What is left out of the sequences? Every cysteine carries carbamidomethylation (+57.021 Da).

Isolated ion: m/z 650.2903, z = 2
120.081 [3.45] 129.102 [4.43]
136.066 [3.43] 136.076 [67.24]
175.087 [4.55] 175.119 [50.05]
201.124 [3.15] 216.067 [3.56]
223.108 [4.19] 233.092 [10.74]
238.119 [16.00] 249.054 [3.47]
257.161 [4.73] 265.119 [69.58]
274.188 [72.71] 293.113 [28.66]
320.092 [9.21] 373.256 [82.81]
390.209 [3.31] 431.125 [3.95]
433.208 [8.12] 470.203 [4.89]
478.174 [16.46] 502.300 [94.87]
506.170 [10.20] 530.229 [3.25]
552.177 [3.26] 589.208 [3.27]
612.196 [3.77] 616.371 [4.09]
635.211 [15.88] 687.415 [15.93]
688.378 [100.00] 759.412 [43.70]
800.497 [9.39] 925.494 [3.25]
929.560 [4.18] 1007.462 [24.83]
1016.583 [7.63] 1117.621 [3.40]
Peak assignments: 136.076 imm Y, 175.119 y1, 257.161 y2-NH3, 274.188 y2, 373.256 y3, 502.300 y4, 688.378 y5, 759.412 y6
Possible identities:
#1 (carb)-YSSCAWEVVR (90%)
Elemental formula: C56H82N16O18S
Calculated monoisotopic mass: 1298.5714 Da
Mass error: -4.1 ppm
Bonds covered: 6 of 9
Order taken from the database: Y1-C4

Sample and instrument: The sample derives from Homo sapiens. Digestion protease: trypsin. Fragmentation was carried out by HCD.